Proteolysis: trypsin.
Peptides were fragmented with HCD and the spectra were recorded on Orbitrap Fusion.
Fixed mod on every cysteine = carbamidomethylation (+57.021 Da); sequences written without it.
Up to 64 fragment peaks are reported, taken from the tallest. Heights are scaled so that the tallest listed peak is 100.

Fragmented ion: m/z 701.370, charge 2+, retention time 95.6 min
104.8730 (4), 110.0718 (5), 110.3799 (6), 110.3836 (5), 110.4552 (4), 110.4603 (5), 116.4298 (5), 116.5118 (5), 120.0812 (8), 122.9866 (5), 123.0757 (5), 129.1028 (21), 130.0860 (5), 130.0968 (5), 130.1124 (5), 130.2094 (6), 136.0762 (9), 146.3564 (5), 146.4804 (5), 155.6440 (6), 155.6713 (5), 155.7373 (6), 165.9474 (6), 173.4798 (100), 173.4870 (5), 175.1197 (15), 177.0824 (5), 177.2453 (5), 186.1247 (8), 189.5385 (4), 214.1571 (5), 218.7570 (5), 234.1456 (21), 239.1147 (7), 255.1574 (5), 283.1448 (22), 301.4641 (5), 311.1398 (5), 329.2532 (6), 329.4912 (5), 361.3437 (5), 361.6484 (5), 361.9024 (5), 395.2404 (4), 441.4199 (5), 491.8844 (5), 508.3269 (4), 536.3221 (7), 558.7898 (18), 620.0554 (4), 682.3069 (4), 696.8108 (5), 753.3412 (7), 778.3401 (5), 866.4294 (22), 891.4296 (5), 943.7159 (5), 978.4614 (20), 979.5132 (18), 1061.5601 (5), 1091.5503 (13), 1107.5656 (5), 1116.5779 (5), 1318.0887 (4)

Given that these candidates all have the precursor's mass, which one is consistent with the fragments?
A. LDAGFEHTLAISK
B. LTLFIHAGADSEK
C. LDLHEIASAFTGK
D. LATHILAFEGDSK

(D)

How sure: very high, 99%
Marked peaks:
mz,ion
234.1456,y2
682.3069,y6
753.3412,y7
866.4294,y8
979.5132,y9
1116.5779,y10
558.7898,y10++
536.3221,b5
129.1028,y1-H2O
130.0860,y1-NH3
508.3269,a5
110.0718,H immonium
120.0812,F immonium